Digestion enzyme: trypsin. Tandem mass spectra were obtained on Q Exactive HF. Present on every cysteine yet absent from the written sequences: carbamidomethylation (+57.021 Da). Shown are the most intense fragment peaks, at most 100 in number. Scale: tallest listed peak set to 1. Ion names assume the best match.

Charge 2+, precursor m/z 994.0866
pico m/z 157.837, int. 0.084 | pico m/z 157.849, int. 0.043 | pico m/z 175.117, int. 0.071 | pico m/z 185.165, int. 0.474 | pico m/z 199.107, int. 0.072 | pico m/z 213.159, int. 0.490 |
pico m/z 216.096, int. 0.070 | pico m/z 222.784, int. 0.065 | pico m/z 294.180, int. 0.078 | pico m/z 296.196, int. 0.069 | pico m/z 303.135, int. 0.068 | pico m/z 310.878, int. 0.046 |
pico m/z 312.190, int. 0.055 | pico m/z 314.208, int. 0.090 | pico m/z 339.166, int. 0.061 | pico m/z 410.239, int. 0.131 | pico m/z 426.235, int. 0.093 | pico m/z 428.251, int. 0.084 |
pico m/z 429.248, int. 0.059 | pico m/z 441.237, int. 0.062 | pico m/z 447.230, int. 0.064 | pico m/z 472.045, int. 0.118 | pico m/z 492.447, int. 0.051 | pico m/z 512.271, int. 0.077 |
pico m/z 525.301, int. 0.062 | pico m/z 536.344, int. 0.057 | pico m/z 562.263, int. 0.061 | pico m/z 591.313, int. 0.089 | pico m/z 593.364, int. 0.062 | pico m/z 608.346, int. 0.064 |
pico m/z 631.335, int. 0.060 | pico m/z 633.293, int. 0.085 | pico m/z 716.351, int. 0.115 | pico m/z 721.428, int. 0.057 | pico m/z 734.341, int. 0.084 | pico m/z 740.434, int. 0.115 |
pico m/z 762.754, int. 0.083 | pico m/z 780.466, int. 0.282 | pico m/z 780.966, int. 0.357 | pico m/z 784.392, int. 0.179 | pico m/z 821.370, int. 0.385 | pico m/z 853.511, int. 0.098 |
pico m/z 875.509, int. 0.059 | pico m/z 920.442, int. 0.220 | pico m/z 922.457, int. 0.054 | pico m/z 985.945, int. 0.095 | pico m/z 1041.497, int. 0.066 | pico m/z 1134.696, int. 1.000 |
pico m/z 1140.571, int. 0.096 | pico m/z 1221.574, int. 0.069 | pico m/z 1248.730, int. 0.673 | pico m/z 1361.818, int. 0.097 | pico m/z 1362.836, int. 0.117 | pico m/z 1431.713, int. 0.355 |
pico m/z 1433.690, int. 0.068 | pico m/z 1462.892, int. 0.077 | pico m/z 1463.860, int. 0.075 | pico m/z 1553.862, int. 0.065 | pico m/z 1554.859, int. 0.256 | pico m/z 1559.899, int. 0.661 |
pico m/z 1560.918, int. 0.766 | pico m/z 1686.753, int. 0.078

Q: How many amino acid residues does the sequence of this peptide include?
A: 18 residues in total.

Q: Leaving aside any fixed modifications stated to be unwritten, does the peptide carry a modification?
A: Nope.

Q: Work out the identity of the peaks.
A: 185.165 = a2, 199.107 = internal PT, 213.159 = b2, 216.096 = internal TN, 294.180 = internal PTL-H2O, 296.196 = b3-H2O, 312.190 = internal PTL, 314.208 = b3, 410.239 = b4-H2O, 426.235 = internal ITNP, 428.251 = b4, 525.301 = b5, 536.344 = y4, 593.364 = y5, 608.346 = b6-H2O, 721.428 = b7-H2O, 740.434 = y6, 780.466 = y14^2, 780.966 = y14^2 isotope, 853.511 = y7, 1134.696 = y10, 1248.730 = y11, 1361.818 = y12, 1462.892 = y13, 1559.899 = y14

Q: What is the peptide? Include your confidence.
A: VITNPTLNPAIIFGYLLK
Est. probability: 0.99

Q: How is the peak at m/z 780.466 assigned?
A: The ion at m/z 780.466 is y14^2, corresponding to the last 14 residues (PTLNPAIIFGYLLK), charge 2+.

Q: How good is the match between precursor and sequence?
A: Using the theoretical m/z of 994.0850, one obtains an error of +1.6 ppm.